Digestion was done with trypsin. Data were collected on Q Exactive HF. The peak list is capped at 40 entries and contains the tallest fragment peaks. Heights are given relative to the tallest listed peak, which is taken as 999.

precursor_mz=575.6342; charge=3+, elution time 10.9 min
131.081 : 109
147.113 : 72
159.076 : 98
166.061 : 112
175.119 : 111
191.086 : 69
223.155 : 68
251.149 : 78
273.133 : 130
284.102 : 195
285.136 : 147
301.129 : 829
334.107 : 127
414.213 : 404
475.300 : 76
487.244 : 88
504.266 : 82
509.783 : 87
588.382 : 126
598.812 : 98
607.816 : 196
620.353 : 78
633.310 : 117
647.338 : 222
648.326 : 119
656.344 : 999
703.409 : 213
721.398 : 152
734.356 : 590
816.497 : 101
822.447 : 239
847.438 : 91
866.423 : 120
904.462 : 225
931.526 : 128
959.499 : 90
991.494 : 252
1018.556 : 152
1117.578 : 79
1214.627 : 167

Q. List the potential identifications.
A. YHLPPSAHTTFVAQR
Estimated confidence: 99%

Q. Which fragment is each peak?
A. 656.344 (y12++) | 301.129 (b2) | 414.213 (b3) | 822.447 (y7) | 647.338 (y12-H2O++) | 607.816 (y11++) | 1214.627 (y11) | 721.398 (y6) | 273.133 (a2) | 175.119 (y1) | 131.081 (SA-CO internal) | 159.076 (SA internal) | 598.812 (y11-H2O++) | 959.499 (y8) | 1117.578 (y10) | 251.149 (HL internal) | 620.353 (y5) | 223.155 (HL-CO internal)